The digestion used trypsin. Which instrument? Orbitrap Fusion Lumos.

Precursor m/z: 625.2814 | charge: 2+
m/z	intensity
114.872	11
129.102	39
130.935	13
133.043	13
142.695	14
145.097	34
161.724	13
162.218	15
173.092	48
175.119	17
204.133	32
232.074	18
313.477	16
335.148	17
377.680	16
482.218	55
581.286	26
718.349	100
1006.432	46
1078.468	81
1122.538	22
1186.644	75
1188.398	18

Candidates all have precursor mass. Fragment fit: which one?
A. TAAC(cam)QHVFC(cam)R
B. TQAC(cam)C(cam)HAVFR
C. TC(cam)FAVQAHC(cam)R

Answer: A
Matched b and y ions: 7 for A, 1 for B and 2 for C.

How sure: almost certain, 99%
Annotation: y5 (718.349) | y3 (482.218) | b2 (173.092) | y7 (1006.432) | a2 (145.097) | y4 (581.286) | AC(cam) internal (232.074) | y1 (175.119) | y2 (335.148) | imm C(cam) (133.043)